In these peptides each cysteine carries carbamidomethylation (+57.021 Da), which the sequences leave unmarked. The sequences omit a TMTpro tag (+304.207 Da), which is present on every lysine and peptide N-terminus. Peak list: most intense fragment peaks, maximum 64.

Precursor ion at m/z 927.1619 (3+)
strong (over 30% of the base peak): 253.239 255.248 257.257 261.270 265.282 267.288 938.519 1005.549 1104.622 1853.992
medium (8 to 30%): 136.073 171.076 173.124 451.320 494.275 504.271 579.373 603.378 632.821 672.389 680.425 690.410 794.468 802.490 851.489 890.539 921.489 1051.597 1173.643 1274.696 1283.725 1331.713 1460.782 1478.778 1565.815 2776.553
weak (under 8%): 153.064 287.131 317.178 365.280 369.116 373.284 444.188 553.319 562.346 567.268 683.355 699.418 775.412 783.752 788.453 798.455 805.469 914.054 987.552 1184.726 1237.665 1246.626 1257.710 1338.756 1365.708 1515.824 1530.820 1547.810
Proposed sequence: NLASLSDVCTISYISGNTQK
How sure: 99%
Mods: only the fixed ones
Theoretical neutral mass: 2778.4719 Da
Mass error: -2.9 ppm
Intensity explained: 33%
Species: Cricetulus griseus
Labelled peaks: b8 (1104.62), y6 (938.52), b7 (1005.55), y5 (851.49), b11-H2O (1460.78), immonium Y (136.07), b12 (1565.82), y2 (579.37), precursor-NH3^3 (921.49), b4 (690.41), y4 (794.47), y7 (1051.60), b3 (603.38), b11 (1478.78), y3 (680.43), y1 (451.32), b7-H2O (987.55), b10 (1365.71), b9-H2O (1246.63), y11 (1515.82), b12-H2O (1547.81), y2-NH3 (562.35)

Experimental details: organism=Cricetulus griseus. Sample details: run type: fraction series; strain: CHO-K1 GS; material: cells; extract: tryptic peptides, high pH reversed-phase fraction; fraction: fraction 4. Protein digestion was performed with trypsin. MS/MS acquired on timsTOF Pro.